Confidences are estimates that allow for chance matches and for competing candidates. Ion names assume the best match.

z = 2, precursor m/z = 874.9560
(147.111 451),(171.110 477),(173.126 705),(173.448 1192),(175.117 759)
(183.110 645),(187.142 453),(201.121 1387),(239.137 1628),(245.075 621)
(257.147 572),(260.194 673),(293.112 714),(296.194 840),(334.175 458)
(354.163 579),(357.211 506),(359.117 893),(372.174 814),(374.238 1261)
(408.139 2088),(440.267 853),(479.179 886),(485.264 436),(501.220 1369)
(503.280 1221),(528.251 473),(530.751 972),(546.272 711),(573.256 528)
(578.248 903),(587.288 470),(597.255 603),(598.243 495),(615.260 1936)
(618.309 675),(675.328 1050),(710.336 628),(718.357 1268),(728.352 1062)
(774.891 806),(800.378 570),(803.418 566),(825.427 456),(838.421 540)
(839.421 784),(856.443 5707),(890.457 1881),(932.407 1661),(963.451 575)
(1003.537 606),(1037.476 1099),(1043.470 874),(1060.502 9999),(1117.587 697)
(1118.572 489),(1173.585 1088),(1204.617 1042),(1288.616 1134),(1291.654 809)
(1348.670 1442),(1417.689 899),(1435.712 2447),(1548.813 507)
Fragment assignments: y1 at 175.12, y5 at 675.33, y6 at 803.42, y7 at 890.46, y8 at 1003.54, y9 at 1117.59, y10 at 1204.62, y11 at 1291.65, y12 at 1348.67, y13 at 1435.71, y13^2 at 718.36, y14 at 1548.81, y14^2 at 774.89, y15^2 at 825.43, b2 at 201.12, y13-H2O at 1417.69, b2-H2O at 183.11, b3-H2O at 296.19, b8-H2O at 728.35, a2 at 173.13, internal EEI-H2O at 354.16, internal EEI at 372.17, internal EEIE at 501.22
Plausible peptides: {"VTISGSSNLSKEEIER": "near certain, 99%"}
Modified residues: none | Calculated monoisotopic mass: 1747.8952 Da | Precursor mass error: +1.3 ppm | Matched intensity: 32% | Bonds covered: 12 of 15 | Organism: Fusobacterium nucleatum | Measured neutral mass: 1747.897 Da | Order taken from the database: E12-E15
Further peaks fit a co-eluting peptide: VAYEDIPYC[Carbamidomethyl]AEHRK (2+, m/z 875.92): b3 at 334.18, b5 at 578.25, y6 at 800.38, y7 at 963.45, y8 at 1060.50, y9 at 1173.59, y10 at 1288.62

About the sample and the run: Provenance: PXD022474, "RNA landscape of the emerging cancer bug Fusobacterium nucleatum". The sample material stems from Fusobacterium nucleatum subsp. nucleatum ATCC 23726. Conditions of this sample: strain: ATCC 23726. The protease here was trypsin. The measurements used Orbitrap Fusion as the mass spectrometer and HCD for fragmentation.